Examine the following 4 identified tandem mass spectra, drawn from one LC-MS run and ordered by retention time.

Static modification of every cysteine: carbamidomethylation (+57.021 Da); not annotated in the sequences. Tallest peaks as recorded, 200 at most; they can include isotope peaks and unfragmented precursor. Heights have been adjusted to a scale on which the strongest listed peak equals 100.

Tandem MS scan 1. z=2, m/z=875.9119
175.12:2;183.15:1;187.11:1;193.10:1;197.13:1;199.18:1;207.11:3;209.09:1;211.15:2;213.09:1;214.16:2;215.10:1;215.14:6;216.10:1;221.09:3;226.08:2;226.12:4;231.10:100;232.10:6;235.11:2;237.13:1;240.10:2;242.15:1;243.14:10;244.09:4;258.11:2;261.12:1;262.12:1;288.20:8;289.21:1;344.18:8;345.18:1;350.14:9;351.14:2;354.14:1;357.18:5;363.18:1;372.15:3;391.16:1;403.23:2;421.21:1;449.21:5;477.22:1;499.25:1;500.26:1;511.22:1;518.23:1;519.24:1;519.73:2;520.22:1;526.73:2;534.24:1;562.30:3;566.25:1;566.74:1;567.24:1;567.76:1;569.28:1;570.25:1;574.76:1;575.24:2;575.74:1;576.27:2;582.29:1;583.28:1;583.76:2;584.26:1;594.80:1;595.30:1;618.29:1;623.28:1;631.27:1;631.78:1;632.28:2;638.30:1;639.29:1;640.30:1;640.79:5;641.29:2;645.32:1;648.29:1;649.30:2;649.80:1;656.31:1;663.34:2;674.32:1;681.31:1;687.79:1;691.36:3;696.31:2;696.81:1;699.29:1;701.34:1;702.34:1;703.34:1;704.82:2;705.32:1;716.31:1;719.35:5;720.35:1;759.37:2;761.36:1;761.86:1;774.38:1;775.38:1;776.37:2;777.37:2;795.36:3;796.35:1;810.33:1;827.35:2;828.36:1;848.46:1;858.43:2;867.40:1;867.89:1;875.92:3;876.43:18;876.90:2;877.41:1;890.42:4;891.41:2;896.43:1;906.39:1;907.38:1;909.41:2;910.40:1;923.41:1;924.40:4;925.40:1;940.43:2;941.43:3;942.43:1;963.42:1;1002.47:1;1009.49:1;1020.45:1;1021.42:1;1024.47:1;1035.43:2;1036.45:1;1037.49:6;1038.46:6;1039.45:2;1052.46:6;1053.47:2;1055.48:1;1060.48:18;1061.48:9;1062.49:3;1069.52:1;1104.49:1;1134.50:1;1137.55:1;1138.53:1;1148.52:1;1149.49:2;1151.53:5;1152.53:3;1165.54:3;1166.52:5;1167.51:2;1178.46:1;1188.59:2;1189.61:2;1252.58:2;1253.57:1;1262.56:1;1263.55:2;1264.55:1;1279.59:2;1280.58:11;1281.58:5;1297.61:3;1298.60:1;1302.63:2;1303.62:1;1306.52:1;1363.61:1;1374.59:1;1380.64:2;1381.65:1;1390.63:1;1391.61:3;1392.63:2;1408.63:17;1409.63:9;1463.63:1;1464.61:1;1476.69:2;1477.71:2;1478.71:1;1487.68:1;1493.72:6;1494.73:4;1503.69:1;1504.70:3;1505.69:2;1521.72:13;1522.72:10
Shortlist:
- SFDVNKPGCEVDDLR 90%
Theoretical neutral mass: 1749.7992 Da; Backbone bonds with an ion: 11 of 14
Fragment ions: y1 (175.12); a2 (207.11); b2 (235.11); y2 (288.20); y2 13C (289.21); b3 (350.14); b3 13C (351.14); y3 (403.23); a4 (421.21); b4 (449.21); b10 2+ (567.76); y10 2+ (594.80); y10 2+ 13C (595.30); b6-NH3 (674.32); y12 2+ (701.34); precursor-NH3 2+ (867.40); y7 (906.39); y8 (963.42); y9 (1060.48); y9 13C (1061.48); y9 13C2 (1062.49); b10 (1134.50); y10 (1188.59); y11 (1302.63); y11 13C (1303.62); b13 (1463.63)

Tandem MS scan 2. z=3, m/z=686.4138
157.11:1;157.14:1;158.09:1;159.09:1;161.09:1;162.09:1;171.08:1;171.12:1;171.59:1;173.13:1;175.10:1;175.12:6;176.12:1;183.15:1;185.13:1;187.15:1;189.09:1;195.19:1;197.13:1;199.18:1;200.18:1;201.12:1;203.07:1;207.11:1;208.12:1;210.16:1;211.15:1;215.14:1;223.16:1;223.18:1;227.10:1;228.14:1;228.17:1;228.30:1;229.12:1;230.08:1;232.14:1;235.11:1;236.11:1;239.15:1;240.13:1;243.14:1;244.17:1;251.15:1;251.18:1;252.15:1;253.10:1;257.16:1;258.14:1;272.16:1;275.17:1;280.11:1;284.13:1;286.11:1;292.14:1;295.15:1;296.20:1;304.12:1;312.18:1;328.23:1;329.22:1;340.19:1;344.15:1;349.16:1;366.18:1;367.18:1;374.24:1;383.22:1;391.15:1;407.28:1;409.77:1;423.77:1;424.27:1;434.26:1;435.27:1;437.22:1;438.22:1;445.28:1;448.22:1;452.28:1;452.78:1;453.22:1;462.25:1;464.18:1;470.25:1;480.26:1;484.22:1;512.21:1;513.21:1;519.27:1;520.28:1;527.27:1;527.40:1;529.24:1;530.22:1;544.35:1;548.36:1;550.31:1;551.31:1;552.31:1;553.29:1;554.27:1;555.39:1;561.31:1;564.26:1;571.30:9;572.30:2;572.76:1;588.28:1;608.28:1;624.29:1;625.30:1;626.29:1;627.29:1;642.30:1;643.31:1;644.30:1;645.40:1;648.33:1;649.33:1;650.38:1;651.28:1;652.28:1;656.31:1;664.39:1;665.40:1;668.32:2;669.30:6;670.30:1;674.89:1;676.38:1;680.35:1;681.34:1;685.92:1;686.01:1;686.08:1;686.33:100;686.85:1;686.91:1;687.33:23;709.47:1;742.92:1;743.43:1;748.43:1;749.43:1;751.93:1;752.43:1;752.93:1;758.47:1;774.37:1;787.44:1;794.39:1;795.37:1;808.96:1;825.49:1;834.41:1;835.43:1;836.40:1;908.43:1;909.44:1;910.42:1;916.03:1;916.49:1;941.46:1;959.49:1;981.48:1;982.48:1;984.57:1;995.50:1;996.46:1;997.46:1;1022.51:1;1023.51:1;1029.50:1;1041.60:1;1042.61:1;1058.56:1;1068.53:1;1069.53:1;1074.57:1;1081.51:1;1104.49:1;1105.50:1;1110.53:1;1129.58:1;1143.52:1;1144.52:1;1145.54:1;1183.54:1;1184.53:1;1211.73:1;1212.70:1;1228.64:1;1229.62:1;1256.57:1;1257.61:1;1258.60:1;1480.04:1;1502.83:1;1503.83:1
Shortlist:
- KVTLIPGHGIGPEITVAVQK 90%
Theoretical neutral mass: 2056.2045 Da; Backbone bonds with an ion: 14 of 19
Fragment ions: a2 (200.18); b2-H2O (210.16); b2-NH3 (211.15); b2 (228.17); y2-H2O (257.16); y2-NH3 (258.14); y2 (275.17); b3 (329.22); y3 (374.24); b8 2+ (423.77); b8 2+ 13C (424.27); y4 (445.28); b9 2+ (452.28); b9 2+ 13C (452.78); a5 (527.40); y5 (544.35); b5 (555.39); y6 (645.40); b13 2+ (650.38); y13 2+ (674.89); b7 (709.47); y15-H2O 2+ (742.92); y15-H2O 2+ 13C (743.43); b15-H2O 2+ (748.43); y15 2+ (751.93); y15 2+ 13C (752.43); y15 2+ 13C2 (752.93); y7 (758.47); y9 (984.57); y10 (1041.60); y10 13C (1042.61); y12 (1211.73); y15 (1502.83); y15 13C (1503.83)
Another precursor seems to contribute: TSDSFWSLSEGR, charge 2, m/z 686.32; its peaks: y1 (175.12); b2 (189.09); y2 (232.14); b3 (304.12); y4 (448.22); y5 (561.31); y6 (648.33); y7 (834.41); y8 (981.48); y10 (1183.54)

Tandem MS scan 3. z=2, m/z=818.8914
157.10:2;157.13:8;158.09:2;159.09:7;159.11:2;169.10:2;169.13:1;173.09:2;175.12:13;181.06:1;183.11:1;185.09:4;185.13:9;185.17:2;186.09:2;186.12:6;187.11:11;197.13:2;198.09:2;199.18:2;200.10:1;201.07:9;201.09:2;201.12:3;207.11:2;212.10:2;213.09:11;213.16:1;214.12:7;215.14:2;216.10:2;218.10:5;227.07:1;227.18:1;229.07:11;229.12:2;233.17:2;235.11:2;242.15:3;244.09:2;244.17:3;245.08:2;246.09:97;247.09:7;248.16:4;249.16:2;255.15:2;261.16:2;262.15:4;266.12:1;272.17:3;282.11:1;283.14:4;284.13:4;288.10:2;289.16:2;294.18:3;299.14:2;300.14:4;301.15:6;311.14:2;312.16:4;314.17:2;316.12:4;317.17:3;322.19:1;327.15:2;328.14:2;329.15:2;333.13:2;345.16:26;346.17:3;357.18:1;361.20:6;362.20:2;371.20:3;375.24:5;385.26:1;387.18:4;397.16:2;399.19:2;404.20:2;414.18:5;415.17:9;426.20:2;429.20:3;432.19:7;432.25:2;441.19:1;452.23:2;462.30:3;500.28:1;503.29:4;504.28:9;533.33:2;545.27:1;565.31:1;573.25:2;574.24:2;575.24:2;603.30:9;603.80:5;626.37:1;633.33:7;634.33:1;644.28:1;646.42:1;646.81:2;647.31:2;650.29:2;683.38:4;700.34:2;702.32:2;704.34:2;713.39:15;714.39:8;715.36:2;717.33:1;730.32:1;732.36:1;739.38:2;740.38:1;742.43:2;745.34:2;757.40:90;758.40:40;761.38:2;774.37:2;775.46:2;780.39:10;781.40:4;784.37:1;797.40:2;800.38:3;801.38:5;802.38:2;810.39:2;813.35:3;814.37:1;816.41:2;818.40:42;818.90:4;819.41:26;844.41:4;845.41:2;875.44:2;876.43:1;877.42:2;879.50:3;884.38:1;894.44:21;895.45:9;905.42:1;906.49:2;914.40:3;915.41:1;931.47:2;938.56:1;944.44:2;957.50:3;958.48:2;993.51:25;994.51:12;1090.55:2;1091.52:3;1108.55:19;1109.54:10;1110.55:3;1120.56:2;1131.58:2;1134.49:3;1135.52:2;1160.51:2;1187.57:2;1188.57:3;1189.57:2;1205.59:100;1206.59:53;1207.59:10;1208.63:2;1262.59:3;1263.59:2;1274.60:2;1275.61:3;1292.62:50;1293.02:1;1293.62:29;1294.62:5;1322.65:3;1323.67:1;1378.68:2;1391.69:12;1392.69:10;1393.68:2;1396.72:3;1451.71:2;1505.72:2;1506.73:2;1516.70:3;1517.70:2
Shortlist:
- MNVSPDVNFEELSR 99%
Theoretical neutral mass: 1635.7563 Da; Backbone bonds with an ion: 13 of 13
Fragment ions: internal SP-CO (157.10); y1-NH3 (158.09); internal VS-CO (159.11); internal VS-H2O (169.10); y1 (175.12); internal LS-H2O (183.11); internal SP (185.09); internal NV-CO (186.12); internal VS (187.11); internal LS (201.12); internal PD (213.09); internal NV (214.12); a2 (218.10); b2-NH3 (229.07); b2 (246.09); b2 13C (247.09); y2 (262.15); internal NVS-H2O (283.14); internal NVS (301.15); internal PDV (312.16); a3 (317.17); b3-H2O (327.15); b3-NH3 (328.14); internal DVN (329.15); b3 (345.16); b3 13C (346.17); y3 (375.24); internal VSPD (399.19); b4-H2O (414.18); b4-NH3 (415.17); internal PDVN (426.20); y4 (504.28); y10 2+ (603.30); y10 2+ 13C (603.80); y5 (633.33); y5 13C (634.33); b6 (644.28); y11 2+ (646.81); y6 (780.39); y6 13C (781.40); y7-NH3 (877.42); y7 (894.44); y7 13C (895.45); y8 (993.51); y8 13C (994.51); y9 (1108.55); y9 13C (1109.54); y9 13C2 (1110.55); y10-H2O (1187.57); y10-NH3 (1188.57); y10-NH3 13C (1189.57); y10 (1205.59); y10 13C (1206.59); y10 13C2 (1207.59); y11-H2O (1274.60); y11-H2O 13C (1275.61); y11 (1292.62); y11 13C (1293.62); y11 13C2 (1294.62); y12 (1391.69); y12 13C (1392.69); y13 (1505.72); y13 13C (1506.73)

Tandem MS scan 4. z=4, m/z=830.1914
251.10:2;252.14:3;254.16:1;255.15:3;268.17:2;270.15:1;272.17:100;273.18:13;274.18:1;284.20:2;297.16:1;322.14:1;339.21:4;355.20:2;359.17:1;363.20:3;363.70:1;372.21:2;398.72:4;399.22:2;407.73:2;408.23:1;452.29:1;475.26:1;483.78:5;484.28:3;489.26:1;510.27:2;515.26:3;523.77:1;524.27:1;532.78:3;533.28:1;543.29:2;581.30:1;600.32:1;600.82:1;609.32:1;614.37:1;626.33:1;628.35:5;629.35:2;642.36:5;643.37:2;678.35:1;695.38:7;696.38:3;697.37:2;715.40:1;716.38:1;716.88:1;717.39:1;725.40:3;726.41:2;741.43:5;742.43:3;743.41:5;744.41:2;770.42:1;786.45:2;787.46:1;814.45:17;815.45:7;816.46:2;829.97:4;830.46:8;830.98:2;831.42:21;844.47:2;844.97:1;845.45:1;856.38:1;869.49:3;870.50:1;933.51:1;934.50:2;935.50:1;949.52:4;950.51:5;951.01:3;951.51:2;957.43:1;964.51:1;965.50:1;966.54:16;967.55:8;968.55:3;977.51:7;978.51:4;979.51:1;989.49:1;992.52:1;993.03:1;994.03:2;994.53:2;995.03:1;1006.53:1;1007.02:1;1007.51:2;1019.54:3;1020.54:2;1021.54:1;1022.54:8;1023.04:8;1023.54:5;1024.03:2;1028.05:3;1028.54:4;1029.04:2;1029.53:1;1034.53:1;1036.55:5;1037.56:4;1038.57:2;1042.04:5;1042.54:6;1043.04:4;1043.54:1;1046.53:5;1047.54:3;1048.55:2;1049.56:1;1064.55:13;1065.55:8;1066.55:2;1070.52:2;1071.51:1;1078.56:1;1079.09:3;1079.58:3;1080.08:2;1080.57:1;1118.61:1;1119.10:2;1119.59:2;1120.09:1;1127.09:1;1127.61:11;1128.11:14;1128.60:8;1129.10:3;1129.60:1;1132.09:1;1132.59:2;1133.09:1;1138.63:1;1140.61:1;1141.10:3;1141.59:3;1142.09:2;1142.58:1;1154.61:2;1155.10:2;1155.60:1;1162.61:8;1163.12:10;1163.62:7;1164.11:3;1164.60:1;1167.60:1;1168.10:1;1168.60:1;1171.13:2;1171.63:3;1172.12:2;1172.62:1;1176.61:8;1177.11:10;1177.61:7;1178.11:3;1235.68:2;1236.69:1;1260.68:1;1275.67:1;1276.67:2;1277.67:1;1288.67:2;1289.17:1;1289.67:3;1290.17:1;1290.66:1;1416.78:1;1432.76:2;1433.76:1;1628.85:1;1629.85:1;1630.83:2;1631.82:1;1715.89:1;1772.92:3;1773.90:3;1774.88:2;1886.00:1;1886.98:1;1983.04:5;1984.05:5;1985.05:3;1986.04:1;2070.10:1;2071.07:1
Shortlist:
- SRDIAVTAYSPLGSPDRPGAAPTAPQLLQDPR 99%
Theoretical neutral mass: 3316.7164 Da; Backbone bonds with an ion: 22 of 31
Fragment ions: internal YS (251.10); internal APT-H2O (252.14); y2-H2O (254.16); y2-NH3 (255.15); internal PLG (268.17); internal APT (270.15); y2 (272.17); y2 13C (273.18); y2 13C2 (274.18); internal IAV (284.20); internal APQ (297.16); internal AYS (322.14); internal PQL (339.21); internal SPLG (355.20); b3 (359.17); b7-H2O 2+ (363.20); b7-H2O 2+ 13C (363.70); b7 2+ (372.21); b8-H2O 2+ (398.72); internal DIAV (399.22); b8 2+ (407.73); b8 2+ 13C (408.23); internal PQLL (452.29); y8-NH3 2+ (475.26); y8 2+ (483.78); y8 2+ 13C (484.28); b9 2+ (489.26); y4 (515.26); b10-H2O 2+ (523.77); b10-H2O 2+ 13C (524.27); b10 2+ (532.78); b10 2+ 13C (533.28); b5 (543.29); b11 2+ (581.30); a6 (614.37); y5 (628.35); y5 13C (629.35); b6 (642.36); b6 13C (643.37); internal PQLLQD (695.38); internal PQLLQD 13C (696.38); b7-H2O (725.40); b7-H2O 13C (726.41); y6 (741.43); y6 13C (742.43); b7 (743.41); b7 13C (744.41); a8 (786.45); a8 13C (787.46); b8 (814.45); b8 13C (815.45); b8 13C2 (816.46); y16 2+ (844.47); y16 2+ 13C (844.97); y7 (869.49); y7 13C (870.50); y8-NH3 (949.52); y18 2+ (950.51); y18 2+ 13C (951.01); y18 2+ 13C2 (951.51); y8 (966.54); y8 13C (967.55); y8 13C2 (968.55); b9 (977.51); b9 13C (978.51); b9 13C2 (979.51); y19 2+ (994.03); y19 2+ 13C (994.53); y19 2+ 13C2 (995.03); b20 2+ (1006.53); b20 2+ 13C (1007.02); y20 2+ (1022.54); y20 2+ 13C (1023.04); y20 2+ 13C2 (1023.54); y20 2+ 13C3 (1024.03); a10 (1036.55); b21 2+ (1042.04); b21 2+ 13C (1042.54); b21 2+ 13C2 (1043.04); b21 2+ 13C3 (1043.54); b10-H2O (1046.53); b10-H2O 13C (1047.54); b10 (1064.55); b10 13C (1065.55); b10 13C2 (1066.55); y21 2+ (1079.09); y22-H2O 2+ (1118.61); y22-NH3 2+ (1119.10); y22-NH3 2+ 13C (1119.59); y22-NH3 2+ 13C2 (1120.09); y22 2+ (1127.61); y22 2+ 13C (1128.11); y22 2+ 13C2 (1128.60); y22 2+ 13C3 (1129.10); b23-H2O 2+ (1132.09); b23-NH3 2+ (1132.59); b23-NH3 2+ 13C (1133.09); y10 (1138.63); b23 2+ (1141.10); b23 2+ 13C (1141.59); b23 2+ 13C2 (1142.09); b23 2+ 13C3 (1142.58); y23-NH3 2+ (1162.61); y23-NH3 2+ 13C (1163.12); y23-NH3 2+ 13C2 (1163.62); y23-NH3 2+ 13C3 (1164.11); b24-H2O 2+ (1167.60); b24-H2O 2+ 13C (1168.10); b24-H2O 2+ 13C2 (1168.60); y23 2+ (1171.13); y23 2+ 13C (1171.63); y23 2+ 13C2 (1172.12); y23 2+ 13C3 (1172.62); b24 2+ (1176.61); b24 2+ 13C (1177.11); b24 2+ 13C2 (1177.61); b24 2+ 13C3 (1178.11); y11 (1235.68); y11 13C (1236.69); y14-H2O (1416.78); b16 (1630.83); b16 13C (1631.82)

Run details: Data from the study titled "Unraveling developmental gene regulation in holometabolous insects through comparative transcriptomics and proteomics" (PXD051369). The sample derives from Bombyx mori. Sample conditions: material: whole animal; time: egg, freshly laid (white); stage: egg. The proteins had been digested by trypsin. How were the spectra acquired? On Orbitrap Exploris 480, using HCD.